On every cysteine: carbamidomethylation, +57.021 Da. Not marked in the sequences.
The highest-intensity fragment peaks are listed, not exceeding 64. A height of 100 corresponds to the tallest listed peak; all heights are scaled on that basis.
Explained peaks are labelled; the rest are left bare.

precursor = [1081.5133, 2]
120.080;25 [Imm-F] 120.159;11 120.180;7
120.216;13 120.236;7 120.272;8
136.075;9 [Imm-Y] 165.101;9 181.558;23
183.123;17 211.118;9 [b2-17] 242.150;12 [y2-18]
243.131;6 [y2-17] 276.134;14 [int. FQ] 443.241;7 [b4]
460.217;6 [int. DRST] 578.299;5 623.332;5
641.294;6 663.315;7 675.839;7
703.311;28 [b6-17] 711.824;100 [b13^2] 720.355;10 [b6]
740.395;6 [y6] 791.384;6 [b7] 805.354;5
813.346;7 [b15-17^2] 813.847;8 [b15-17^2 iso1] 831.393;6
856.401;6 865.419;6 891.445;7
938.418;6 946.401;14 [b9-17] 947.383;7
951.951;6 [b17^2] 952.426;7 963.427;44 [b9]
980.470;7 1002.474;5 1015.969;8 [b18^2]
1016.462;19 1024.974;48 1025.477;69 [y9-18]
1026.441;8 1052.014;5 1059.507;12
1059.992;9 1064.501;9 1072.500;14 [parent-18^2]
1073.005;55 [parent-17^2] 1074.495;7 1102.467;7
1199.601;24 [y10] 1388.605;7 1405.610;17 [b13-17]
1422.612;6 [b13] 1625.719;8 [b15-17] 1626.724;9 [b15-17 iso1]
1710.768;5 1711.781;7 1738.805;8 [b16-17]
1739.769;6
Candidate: RATNYNAGDRSTDYGIFQI
ID confidence: strong
Other contenders: -
Modifications: none
Chemical formula: C93H140N28O32
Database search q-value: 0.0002
Source protein: Lysozyme C (LYZ, P61626)
Protein positions: 59-77
Species: Homo sapiens
Measured neutral mass: 2161.012 Da

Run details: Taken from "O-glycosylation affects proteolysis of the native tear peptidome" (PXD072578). Sample species: Homo sapiens. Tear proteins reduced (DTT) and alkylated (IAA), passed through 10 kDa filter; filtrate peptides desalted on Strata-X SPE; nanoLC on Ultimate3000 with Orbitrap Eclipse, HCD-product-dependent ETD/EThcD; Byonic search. Recorded for this sample: material: tear fluid; extract: endogenous peptides (10 kDa filtrate). Which protease was used? None; the peptides were measured undigested. Instrument used: Orbitrap Eclipse. Fragmentation used: HCD.